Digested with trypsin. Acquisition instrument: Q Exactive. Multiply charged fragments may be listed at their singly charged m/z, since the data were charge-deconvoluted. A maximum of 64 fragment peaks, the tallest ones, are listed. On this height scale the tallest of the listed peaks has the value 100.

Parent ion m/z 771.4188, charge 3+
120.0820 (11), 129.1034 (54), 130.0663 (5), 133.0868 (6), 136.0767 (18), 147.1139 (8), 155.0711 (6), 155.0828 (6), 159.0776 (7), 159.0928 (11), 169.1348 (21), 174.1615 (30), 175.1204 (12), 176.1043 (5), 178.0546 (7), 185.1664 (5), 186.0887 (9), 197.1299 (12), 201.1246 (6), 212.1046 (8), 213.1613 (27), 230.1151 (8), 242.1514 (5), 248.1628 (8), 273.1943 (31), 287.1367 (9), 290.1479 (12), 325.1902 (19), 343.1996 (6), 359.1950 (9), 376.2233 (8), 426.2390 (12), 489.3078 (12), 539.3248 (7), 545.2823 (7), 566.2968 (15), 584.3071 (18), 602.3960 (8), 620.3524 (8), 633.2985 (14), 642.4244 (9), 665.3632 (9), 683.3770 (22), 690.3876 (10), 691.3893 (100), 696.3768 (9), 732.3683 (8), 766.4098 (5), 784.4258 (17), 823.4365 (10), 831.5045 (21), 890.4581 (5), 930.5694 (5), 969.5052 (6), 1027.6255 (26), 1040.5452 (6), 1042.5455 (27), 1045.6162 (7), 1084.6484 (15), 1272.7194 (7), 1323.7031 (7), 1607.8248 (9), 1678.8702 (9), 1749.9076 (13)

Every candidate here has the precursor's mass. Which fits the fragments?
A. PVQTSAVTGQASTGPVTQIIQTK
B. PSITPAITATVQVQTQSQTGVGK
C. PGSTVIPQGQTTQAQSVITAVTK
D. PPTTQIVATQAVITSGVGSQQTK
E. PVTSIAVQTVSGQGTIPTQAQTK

The answer is A. The b and y ions that match come to 18 for A, 2 for B, 3 for C, 3 for D and 4 for E.

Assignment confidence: confident
Assigned peaks: [(147.11, "y1"), (248.16, "y2"), (376.22, "y3"), (489.31, "y4"), (602.40, "y5"), (831.50, "y7"), (930.57, "y8"), (1027.63, "y9"), (1084.65, "y10"), (1272.72, "y12"), (197.13, "b2"), (325.19, "b3"), (426.24, "b4"), (584.31, "b6"), (683.38, "b7"), (784.43, "b8"), (969.51, "b10"), (1040.55, "b11"), (129.10, "y1-H2O"), (359.20, "y3-NH3"), (566.30, "b6-H2O"), (665.36, "b7-H2O"), (766.41, "b8-H2O"), (823.44, "b9-H2O"), (169.13, "a2"), (287.14, "int. TGQ"), (343.20, "int. TQI"), (539.32, "int. PVTQI")]